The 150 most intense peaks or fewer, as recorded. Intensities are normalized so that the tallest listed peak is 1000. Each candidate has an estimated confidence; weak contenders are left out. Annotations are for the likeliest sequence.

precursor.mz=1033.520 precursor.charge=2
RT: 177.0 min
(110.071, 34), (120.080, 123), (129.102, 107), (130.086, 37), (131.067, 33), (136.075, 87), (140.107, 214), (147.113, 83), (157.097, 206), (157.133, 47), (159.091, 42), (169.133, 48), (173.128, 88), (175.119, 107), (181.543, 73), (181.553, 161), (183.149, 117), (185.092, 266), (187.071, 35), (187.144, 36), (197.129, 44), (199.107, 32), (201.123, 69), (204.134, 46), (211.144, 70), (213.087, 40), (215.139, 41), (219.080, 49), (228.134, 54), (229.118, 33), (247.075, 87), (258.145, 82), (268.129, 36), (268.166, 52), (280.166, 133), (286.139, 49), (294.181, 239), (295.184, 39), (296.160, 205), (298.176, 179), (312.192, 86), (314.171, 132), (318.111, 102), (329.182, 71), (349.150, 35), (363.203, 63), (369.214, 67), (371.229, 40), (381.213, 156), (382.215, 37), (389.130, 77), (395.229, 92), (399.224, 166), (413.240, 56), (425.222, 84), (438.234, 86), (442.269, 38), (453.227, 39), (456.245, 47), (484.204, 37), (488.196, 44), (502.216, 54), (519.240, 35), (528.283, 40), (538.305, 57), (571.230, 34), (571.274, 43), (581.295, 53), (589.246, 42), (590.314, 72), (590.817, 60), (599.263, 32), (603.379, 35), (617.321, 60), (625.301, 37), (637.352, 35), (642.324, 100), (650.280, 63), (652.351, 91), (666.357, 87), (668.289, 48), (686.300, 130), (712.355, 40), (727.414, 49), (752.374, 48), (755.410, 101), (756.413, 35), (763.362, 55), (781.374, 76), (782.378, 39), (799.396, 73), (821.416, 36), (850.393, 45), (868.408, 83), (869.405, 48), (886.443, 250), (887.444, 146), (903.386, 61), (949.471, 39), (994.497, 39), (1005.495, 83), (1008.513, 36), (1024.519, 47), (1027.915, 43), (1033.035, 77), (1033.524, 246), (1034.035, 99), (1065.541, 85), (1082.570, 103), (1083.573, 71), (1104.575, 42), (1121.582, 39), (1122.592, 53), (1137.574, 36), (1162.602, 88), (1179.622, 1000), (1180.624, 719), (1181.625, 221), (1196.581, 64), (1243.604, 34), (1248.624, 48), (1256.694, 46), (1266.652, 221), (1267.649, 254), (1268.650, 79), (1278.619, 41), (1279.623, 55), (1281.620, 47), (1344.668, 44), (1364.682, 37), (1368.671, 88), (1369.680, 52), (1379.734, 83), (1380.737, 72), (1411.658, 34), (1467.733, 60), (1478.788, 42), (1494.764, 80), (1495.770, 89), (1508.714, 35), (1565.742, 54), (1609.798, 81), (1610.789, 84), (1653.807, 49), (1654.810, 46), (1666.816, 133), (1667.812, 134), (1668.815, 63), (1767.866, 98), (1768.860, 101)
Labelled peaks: 147.113 y1, 204.134 y2, 519.240 y5, 650.280 y6, 763.362 y7, 1005.495 y9, 1104.575 y10, 1368.671 y12, 1467.733 y13, 1653.807 y15, 314.171 b2, 413.240 b3, 652.351 b11²⁺, 129.102 y1-H2O, 130.086 y1-NH3, 502.216 y5-NH3, 625.301 y11-H2O²⁺, 296.160 b2-H2O, 395.229 b3-H2O, 453.227 b4-NH3, 581.295 b5-H2O, 1024.519 p-H2O²⁺, 1033.524 p²⁺, 136.075 immonium Y, 1034.035 p²⁺+i, 1369.680 y12+i, 1654.810 y15+i
Leading candidate: EK[+56.0262]VGEVTYVELLMDAEGK (90%)
PTMs: propionylation on K2; Formula: C91H148N20O32S; Matched intensity: 16%; Taxon: Homo sapiens; Order not fixed by the main ion series: E1-K2, G4-E5, T7-Y8, E10-L11, D14-E16

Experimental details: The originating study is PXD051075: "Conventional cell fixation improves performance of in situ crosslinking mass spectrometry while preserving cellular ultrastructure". Species in the dataset: Escherichia coli and Homo sapiens. Recorded for this sample: strain: A549; material: cells; treatment: no fixation; dose: 1 mM labeling reagent; time: 30 min labeling; medium: Ham's F-12K with 10% FBS. Proteins were proteolysed with trypsin. Measured on Orbitrap Eclipse (HCD).